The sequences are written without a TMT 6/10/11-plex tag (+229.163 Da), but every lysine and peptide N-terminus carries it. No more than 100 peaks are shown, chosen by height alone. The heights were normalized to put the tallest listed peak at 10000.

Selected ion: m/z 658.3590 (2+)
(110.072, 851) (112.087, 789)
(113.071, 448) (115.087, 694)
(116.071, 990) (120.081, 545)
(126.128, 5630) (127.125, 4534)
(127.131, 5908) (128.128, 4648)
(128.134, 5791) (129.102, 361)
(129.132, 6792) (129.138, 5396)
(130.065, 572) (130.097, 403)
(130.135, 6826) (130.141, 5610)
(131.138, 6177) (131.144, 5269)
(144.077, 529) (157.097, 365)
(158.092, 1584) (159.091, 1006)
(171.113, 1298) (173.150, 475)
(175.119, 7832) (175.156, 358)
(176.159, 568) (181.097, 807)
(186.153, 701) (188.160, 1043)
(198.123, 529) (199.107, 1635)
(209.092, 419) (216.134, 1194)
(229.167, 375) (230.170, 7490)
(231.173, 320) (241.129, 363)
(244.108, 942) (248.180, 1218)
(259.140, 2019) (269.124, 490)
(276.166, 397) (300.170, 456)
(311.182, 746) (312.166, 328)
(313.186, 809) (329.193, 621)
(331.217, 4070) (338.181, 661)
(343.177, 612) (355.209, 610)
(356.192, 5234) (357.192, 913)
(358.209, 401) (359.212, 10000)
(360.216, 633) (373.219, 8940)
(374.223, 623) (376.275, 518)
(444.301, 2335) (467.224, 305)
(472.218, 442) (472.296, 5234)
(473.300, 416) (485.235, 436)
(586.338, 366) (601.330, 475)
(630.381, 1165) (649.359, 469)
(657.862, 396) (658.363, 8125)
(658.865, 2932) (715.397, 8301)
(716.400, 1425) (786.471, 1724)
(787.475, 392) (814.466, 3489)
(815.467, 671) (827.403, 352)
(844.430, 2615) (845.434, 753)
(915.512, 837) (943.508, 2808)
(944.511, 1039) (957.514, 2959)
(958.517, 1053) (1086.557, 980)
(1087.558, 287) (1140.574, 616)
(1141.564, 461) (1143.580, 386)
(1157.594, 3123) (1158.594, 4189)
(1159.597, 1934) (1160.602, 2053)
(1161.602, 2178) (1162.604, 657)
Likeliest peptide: EIWGVEPTR - near certain
Molecular formula: C57[13C]4H95N14[15N]O17
Theoretical neutral mass: 1314.7135 Da
Mass error: -7.6 ppm
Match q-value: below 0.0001
Measured neutral mass: 1314.703 Da
Order not shown by the fragments: W3-G4
Peak labels:
* 112.09 = imm(R-NH3)
* 126.13 = tag reporter
* 127.13 = tag reporter
* 127.13 = tag reporter
* 128.13 = tag reporter
* 128.13 = tag reporter
* 129.10 = int. GV-CO
* 129.13 = tag reporter
* 129.14 = tag reporter
* 130.14 = tag reporter
* 130.14 = tag reporter
* 131.14 = tag reporter
* 131.14 = tag reporter
* 157.10 = int. GV
* 158.09 = y1-NH3
* 159.09 = imm(W)
* 171.11 = int. PT-CO
* 175.12 = y1
* 181.10 = int. PT-H2O
* 199.11 = int. PT
* 230.17 = cleaved tag
* 231.17 = cleaved tag M+1
* 244.11 = int. WG
* 259.14 = y2-NH3
* 276.17 = y2
* 300.17 = int. IW
* 331.22 = a1
* 343.18 = int. WGV
* 355.21 = y3-H2O
* 356.19 = y3-NH3
* 357.19 = int. IWG
* 359.21 = b1
* 360.22 = b1 M+1
* 373.22 = y3
* 374.22 = y3 M+1
* 444.30 = a2
* 472.22 = int. WGVE
* 472.30 = b2
* 473.30 = b2 M+1
* 485.24 = y4-NH3
* 601.33 = y5
* 630.38 = a3
* 649.36 = precursor-H2O++
* 658.36 = precursor++
* 658.87 = precursor++ M+1
* 715.40 = b4
* 716.40 = b4 M+1
* 786.47 = a5
* 787.48 = a5 M+1
* 814.47 = b5
* 815.47 = b5 M+1
* 827.40 = y7-NH3
* 844.43 = y7
* 845.43 = y7 M+1
* 915.51 = a6
* 943.51 = b6
* 944.51 = b6 M+1
* 957.51 = y8
* 958.52 = y8 M+1

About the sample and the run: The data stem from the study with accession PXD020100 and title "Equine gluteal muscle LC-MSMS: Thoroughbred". Sample: Equus caballus. The study asks which muscle proteins and pathways underlie susceptibility to recurrent exertional rhabdomyolysis in Thoroughbred racehorses. Gluteus medius biopsies from race-trained mares taken after exercise were compared between healthy controls and RER-susceptible horses (between episodes) by TMT-labelled quantitative proteomics; dantrolene-treated susceptible horses were studied by RNA-seq. The single deposited run is a merged TMT11 multiplex containing all samples. Recorded for this sample: strain: Thoroughbred; material: gluteus medius muscle; mixed groups: 5 RER-susceptible and 5 control horses in one TMT11 multiplex. For digestion, trypsin was used. Mass spectrometer: Q Exactive HF.